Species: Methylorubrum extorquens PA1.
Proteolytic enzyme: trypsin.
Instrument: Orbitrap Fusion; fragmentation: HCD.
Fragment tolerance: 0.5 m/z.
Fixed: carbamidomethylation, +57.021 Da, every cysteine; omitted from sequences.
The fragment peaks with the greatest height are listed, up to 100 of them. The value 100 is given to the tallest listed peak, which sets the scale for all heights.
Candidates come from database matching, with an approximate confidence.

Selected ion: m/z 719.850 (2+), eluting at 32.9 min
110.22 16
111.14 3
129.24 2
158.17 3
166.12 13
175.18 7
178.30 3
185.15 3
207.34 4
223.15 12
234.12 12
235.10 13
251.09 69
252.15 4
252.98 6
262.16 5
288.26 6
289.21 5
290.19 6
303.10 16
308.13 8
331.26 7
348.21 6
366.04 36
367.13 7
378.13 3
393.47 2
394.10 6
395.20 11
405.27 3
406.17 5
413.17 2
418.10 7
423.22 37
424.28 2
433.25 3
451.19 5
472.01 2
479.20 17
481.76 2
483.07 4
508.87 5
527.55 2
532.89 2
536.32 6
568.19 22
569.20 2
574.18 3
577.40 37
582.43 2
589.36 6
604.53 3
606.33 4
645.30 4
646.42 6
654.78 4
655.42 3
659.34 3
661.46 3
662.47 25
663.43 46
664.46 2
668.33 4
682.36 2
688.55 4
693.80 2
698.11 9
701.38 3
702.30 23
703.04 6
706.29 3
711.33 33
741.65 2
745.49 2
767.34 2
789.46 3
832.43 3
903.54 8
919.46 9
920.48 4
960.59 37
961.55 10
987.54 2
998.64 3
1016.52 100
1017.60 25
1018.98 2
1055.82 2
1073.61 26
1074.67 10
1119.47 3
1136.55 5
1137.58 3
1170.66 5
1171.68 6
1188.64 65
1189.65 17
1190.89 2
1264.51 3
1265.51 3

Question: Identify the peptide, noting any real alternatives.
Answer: {"DGIHPSSVVEDGAR": "99%"}

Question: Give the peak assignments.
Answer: 110.22 -> imm H; 158.17 -> y1-17; 175.18 -> y1; 303.10 -> y3; 395.20 -> a4; 405.27 -> b4-18; 418.10 -> y4; 423.22 -> b4; 424.28 -> b4 M+1; 577.40 -> y11^2; 589.36 -> b6-18; 646.42 -> y6; 662.47 -> y13^2; 711.33 -> precursor-18^2; 745.49 -> y7; 832.43 -> y8; 919.46 -> y9; 920.48 -> y9 M+1; 1016.52 -> y10; 1017.60 -> y10 M+1; 1264.51 -> b13